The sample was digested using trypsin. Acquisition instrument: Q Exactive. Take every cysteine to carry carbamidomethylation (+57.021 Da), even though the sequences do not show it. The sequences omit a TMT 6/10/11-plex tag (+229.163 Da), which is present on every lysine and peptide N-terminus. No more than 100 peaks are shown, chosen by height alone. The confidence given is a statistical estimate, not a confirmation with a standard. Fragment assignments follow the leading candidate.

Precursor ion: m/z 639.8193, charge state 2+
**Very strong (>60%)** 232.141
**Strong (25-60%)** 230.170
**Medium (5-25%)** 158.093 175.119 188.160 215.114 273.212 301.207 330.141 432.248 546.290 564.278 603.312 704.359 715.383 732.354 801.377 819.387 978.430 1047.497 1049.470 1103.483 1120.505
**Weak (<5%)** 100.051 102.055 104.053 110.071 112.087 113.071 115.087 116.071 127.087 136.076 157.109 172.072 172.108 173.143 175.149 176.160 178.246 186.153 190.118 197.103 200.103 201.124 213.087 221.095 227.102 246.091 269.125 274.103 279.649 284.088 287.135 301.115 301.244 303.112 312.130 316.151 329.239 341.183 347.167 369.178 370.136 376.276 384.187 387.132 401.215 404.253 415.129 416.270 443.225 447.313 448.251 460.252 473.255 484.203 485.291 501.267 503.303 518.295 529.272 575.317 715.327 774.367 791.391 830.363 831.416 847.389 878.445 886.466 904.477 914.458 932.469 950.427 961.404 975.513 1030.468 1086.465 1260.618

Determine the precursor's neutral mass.
Evaluating 2 × (m/z − 1.00728) gives 1277.624 Da.

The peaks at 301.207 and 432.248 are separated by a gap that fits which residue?
Taking the difference yields 131.041, in agreement with methionine (M), residue mass 131.040.

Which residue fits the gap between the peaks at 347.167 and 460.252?
The two peaks differ by 113.085; this matches leucine or isoleucine (L/I), residue mass 113.084.

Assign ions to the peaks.
y2 at 232.141 | cleaved tag at 230.170 | b1 at 301.207 | b5 at 732.354 | y1 at 175.119 | b6 at 819.387 | b8 at 1047.497 | y1-NH3 at 158.093 | a1 at 273.212 | b2 at 432.248 | b4 at 603.312 | y2-NH3 at 215.114 | a5 at 704.359 | b3 at 546.290 | y9 at 978.430 | y3-NH3 at 330.141 | b6-H2O at 801.377 | y8 at 847.389 | a6 at 791.391 | Imm-R-NH3 at 112.087 | a2 at 404.253 | y8-NH3 at 830.363 | Imm-E at 102.055 | y3 at 347.167 | a7 at 904.477 | b7 at 932.469 | a3 at 518.295 | b8-NH3 at 1030.468 | int. SL at 201.124 | int. SLD at 316.151 | a4 at 575.317 | int. NGE at 301.115 | int. NG at 172.072 | y1-H2O at 157.109 | y4 at 460.252 | Imm-M at 104.053 | int. MNG at 303.112 | int. GES at 274.103 | int. MN at 246.091 | b7-H2O at 914.458 | b5-NH3 at 715.327 | y4-NH3 at 443.225 | y9-NH3 at 961.404

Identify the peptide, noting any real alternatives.
AMNGESLDGR, near certain

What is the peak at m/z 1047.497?
m/z 1047.497 is labelled b8, which refers to the first 8 residues (AMNGESLD), charge 1+.

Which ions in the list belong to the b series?
b1, b2, b3, b4, b5, b6, b7 and b8.

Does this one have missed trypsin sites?
None.

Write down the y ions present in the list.
y1, y2, y3, y4, y8 and y9.